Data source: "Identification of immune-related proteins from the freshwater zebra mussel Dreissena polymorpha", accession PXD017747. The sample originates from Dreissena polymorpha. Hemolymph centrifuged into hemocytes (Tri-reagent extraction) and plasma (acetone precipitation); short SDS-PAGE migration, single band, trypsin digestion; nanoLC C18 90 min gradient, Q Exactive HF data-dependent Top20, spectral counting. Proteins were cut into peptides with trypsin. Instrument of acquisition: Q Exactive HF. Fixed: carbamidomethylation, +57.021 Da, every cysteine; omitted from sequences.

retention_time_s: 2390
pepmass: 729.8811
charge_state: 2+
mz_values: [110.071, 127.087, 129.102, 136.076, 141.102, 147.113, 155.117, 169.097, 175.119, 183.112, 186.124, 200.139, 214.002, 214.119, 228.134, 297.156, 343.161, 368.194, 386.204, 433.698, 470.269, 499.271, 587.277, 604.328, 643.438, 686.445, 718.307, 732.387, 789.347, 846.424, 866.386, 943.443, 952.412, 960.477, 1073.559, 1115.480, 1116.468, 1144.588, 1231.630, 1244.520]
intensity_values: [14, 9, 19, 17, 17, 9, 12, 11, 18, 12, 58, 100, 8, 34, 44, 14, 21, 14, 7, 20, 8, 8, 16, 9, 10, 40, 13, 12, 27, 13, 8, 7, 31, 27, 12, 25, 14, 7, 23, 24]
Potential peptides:
#1 NISAINNGANTLEK (99%)
PTMs: none
Precursor mass error: +0.2 ppm
Matched intensity: 40%
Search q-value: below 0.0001
Protein: t-SNARE coiled-coil homology domain-containing protein (DPMN_006300, A0A9D4MV06)
Location: 42-55
Precursor neutral mass: 1457.748 Da
Residues whose order the peaks leave open: N1-I2, G8-A9, N10-E13
Peak identities:
129.102,y1-H2O+
147.113,y1+
200.139,a2+
228.134,b2+
297.156,b3-H2O+
368.194,b4-H2O+
386.204,b4+
604.328,y5+
732.387,y7+
846.424,y8+
943.443,y9-NH3+
960.477,y9+
1073.559,y10+
1144.588,y11+
1231.630,y12+
Probable second peptide in the scan: NVEYYAMGHMSR (2+, m/z 729.32): y1+ 175.119, b2+ 214.119, b3+ 343.161, y6+ 718.307, y7+ 789.347, y8+ 952.412, y9+ 1115.480, y10+ 1244.520